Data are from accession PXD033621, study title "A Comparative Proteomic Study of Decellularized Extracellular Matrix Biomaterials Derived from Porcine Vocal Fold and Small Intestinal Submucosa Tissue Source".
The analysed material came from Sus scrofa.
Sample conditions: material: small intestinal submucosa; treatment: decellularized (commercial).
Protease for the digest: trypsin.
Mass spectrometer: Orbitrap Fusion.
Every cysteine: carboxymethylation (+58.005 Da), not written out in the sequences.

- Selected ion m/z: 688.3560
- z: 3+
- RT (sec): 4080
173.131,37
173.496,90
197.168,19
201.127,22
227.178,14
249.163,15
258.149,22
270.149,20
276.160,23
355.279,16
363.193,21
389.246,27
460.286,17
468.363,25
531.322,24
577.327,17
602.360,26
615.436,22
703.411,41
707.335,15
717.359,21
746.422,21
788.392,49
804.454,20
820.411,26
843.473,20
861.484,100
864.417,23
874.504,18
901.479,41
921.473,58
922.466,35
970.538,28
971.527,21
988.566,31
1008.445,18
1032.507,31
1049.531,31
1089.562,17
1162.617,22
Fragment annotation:
* 258.149 = y2-H2O+
* 276.160 = y2+
* 363.193 = y3+
* 577.327 = y5+
* 717.359 = b7+
* 788.392 = b8+
* 820.411 = y7+
* 901.479 = b9+
* 921.473 = y8+
* 1032.507 = y9-NH3+
* 1049.531 = y9+
* 1162.617 = y10+
Putative peptide: SKESVGEAILQTDQTLSEK
Confidence: 90%
Calculated mass: 2062.0430 Da
Mass error: +1.5 ppm
Cleavages seen: 9 of 18
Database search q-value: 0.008
Precursor neutral mass: 2062.046 Da
Residues the ladder does not order: S1-E7, D13-Q14, T15-L16, E18-K19
Apparently also in the isolation window: KLLLFSDGNSQGTTAAAIEK (3+, m/z 688.70): b3+ 355.279, y3+ 389.246, y4+ 460.286, b4+ 468.363, y5+ 531.322, y6+ 602.360, b5+ 615.436, y7+ 703.411, y8+ 804.454, y9+ 861.484, b9+ 988.566